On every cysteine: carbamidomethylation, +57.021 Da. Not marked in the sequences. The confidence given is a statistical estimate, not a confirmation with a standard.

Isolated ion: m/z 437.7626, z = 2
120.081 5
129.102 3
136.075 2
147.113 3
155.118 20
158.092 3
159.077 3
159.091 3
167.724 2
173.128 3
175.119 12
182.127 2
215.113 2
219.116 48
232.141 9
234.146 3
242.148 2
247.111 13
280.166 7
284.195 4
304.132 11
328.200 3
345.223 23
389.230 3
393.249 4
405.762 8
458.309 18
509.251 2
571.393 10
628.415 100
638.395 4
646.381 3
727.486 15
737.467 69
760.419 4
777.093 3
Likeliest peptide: M(+15.99)VGLIIGR - confident
Share of listed intensity explained: 65% | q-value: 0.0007 | Stretches of unproven order: none
Explained peaks:
158.092 y1-NH3
175.119 y1
215.113 y2-NH3
219.116 a2
232.141 y2
247.111 b2
284.195 int(GLI)
304.132 b3
328.200 y3-NH3
345.223 y3
405.762 parent-CH4SO++
458.309 y4
571.393 y5
628.415 y6
727.486 y7

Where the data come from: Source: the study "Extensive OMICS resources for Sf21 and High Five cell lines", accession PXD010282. The study's record names Spodoptera frugiperda and Trichoplusia ni. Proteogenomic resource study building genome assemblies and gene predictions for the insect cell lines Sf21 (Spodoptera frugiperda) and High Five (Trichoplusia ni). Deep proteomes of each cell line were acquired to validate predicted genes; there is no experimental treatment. The sample: strain: High Five; material: cells; extract: tryptic peptides, high pH reversed-phase prefractionated; method: MaxQuant Andromeda peak list, HCD FTMS. Protein cleavage by trypsin. Charge deconvolution was applied to those fragments whose charge was readable.